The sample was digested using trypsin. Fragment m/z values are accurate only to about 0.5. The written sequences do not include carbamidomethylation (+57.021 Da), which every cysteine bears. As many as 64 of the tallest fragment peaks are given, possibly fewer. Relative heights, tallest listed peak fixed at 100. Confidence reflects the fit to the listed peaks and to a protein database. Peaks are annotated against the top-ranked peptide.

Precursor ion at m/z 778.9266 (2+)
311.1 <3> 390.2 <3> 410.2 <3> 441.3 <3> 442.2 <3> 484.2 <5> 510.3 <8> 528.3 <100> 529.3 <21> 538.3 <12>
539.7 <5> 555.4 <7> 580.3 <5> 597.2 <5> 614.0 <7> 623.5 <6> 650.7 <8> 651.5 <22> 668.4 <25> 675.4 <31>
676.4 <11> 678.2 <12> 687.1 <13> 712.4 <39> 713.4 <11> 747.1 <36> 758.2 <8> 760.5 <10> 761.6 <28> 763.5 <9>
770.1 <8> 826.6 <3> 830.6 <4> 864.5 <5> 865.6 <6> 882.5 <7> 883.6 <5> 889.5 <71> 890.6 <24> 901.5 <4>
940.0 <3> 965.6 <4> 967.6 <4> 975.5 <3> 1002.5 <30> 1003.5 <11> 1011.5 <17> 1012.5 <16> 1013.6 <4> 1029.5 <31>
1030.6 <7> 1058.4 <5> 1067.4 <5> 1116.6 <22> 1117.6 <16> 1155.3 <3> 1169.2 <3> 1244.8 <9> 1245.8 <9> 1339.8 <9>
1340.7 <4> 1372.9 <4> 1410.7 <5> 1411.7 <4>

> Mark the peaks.
| m/z | ion |
|---|---|
| 441.3 | b5 |
| 510.3 | y6-H2O |
| 528.3 | y6 |
| 529.3 | y6 13C |
| 538.3 | b6-NH3 |
| 555.4 | b6 |
| 651.5 | b7-NH3 |
| 668.4 | b7 |
| 675.4 | y7 |
| 676.4 | y7 13C |
| 687.1 | y14++ |
| 763.5 | b8-H2O |
| 770.1 | prec-H2O++ |
| 864.5 | b9-H2O |
| 865.6 | b9-NH3 |
| 882.5 | b9 |
| 883.6 | b9 13C |
| 889.5 | y9 |
| 890.6 | y9 13C |
| 1002.5 | y10 |
| 1003.5 | y10 13C |
| 1011.5 | b10-H2O |
| 1029.5 | b10 |
| 1030.6 | b10 13C |
| 1116.6 | y11 |
| 1117.6 | y11 13C |
| 1244.8 | y12 |
| 1245.8 | y12 13C |
| 1339.8 | b14 |
| 1340.7 | b14 13C |
| 1410.7 | b15 |
| 1411.7 | b15 13C |

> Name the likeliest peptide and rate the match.
AIGAQNLLTM[Oxidation]PGGVAK
Estimated confidence: 0.99

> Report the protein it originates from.
SH3 domain-binding protein 2 (SH3BP2, P78314), residues 14 to 29.

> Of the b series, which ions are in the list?
b5, b6, b7, b9, b10, b14 and b15.

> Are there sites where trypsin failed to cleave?
Missed cleavages: none.

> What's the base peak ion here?
The annotation at m/z 528.3 is y6, which stands for the last 6 residues (PGGVAK), charge 1+.